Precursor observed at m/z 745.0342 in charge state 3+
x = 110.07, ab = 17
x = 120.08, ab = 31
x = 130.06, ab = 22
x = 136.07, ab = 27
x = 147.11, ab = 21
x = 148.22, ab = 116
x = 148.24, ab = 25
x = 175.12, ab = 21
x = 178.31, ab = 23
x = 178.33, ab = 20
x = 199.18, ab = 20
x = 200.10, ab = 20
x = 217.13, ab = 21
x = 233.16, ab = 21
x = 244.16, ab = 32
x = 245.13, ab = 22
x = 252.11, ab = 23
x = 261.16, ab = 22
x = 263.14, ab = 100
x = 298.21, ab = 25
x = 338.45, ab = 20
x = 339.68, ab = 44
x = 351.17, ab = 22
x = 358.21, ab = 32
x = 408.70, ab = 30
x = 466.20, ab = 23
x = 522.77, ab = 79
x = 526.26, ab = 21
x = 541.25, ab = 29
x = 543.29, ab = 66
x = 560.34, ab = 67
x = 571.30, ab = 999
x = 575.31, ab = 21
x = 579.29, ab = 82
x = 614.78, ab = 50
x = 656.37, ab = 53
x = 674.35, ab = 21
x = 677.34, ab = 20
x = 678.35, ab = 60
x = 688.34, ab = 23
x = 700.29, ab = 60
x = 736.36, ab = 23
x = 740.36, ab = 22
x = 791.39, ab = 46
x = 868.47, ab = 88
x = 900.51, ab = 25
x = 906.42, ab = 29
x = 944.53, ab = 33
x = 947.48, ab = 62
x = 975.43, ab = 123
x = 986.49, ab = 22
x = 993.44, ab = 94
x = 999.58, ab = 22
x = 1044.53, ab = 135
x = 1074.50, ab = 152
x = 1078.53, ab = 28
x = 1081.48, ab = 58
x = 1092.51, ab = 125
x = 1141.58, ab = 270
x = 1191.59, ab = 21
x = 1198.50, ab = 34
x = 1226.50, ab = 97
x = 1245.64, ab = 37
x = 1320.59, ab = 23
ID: NHVDIVC(nem)SVPPGVTDAESLR
Estimated probability: 99%
PTMs: N-ethylmaleimide on C7; Formula: C95H153N27O33S; Theoretical neutral mass: 2232.0845 Da; Precursor error: -1.7 ppm; Bond coverage: 13 of 19; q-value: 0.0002; Measured neutral mass: 2232.081 Da; Stretches of unproven order: N1-H2, G12-V13, T14-D15, A16-L19
Peak annotations:
- 110.07: imm. H
- 175.12: y1
- 252.11: b2
- 339.68: b6++
- 351.17: b3
- 358.21: y3-NH3
- 466.20: b4
- 522.77: y10++
- 571.30: y11++
- 575.31: y5
- 579.29: b5
- 678.35: b6
- 791.39: y7
- 906.42: b7
- 947.48: y9
- 975.43: b8-H2O
- 993.44: b8
- 1044.53: y10
- 1074.50: b9-H2O
- 1092.51: b9
- 1141.58: y11

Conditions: Species in the dataset: Yarrowia lipolytica and Rhodotorula toruloides. Recorded for this sample: strain: IFO0880; material: cells; method: label-free data-dependent acquisition, Orbitrap Fusion Lumos. Proteins were digested with trypsin. Precursors were fragmented using HCD.